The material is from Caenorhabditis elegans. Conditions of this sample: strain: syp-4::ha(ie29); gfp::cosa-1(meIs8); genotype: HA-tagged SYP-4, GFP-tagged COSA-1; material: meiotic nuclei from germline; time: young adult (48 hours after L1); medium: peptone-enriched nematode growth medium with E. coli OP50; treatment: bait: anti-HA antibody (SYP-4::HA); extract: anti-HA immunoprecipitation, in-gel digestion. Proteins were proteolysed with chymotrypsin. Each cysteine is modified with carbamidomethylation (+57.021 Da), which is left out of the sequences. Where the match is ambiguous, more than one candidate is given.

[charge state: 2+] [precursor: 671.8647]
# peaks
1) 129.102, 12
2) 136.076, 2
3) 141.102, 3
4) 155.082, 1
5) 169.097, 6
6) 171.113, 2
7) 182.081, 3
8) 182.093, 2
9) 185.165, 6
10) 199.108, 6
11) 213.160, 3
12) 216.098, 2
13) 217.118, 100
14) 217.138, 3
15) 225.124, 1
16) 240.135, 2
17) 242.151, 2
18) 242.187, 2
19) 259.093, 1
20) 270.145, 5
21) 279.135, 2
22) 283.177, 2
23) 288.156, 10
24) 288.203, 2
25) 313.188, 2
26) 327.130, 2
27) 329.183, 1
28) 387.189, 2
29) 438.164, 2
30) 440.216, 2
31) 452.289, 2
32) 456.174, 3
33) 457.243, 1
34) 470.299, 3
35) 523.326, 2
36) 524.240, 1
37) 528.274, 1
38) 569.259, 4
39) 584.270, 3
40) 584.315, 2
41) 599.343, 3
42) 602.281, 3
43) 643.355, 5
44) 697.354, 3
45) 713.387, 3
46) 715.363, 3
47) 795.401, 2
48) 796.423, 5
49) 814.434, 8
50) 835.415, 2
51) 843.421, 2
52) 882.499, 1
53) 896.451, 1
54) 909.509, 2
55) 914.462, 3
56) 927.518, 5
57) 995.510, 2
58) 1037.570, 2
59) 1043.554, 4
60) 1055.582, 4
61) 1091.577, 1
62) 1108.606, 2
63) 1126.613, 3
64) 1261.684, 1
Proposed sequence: VLKEENTIQAPT
Match confidence: 99%
Molecular formula: C58H99N15O21 | Mass error: +0.6 ppm | Bond coverage: 8 of 11 | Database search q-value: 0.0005 | From protein: Fanconi anemia group I protein (CELE_D2030.3, P90790) | Organism: Caenorhabditis elegans | Measured neutral mass: 1341.715 Da | Termini: one end was not made by the enzyme
Peak assignments: y2 = 217.12 | y3 = 288.16 | b2 = 213.16 | b4 = 470.30 | b5 = 599.34 | b6 = 713.39 | b7 = 814.43 | b8 = 927.52 | b9 = 1055.58 | b10 = 1126.61 | y2-H2O = 199.11 | y3-H2O = 270.15 | b4-H2O = 452.29 | b7-H2O = 796.42 | b8-H2O = 909.51 | b9-H2O = 1037.57 | b10-H2O = 1108.61 | a2 = 185.17 | internal AP-CO = 141.10 | internal AP = 169.10 | internal NT = 216.10 | internal IQ = 242.15 | internal LK = 242.19 | internal EE = 259.09 | internal IQA = 313.19 | internal NTI = 329.18 | internal KEE = 387.19 | internal NTIQ = 457.24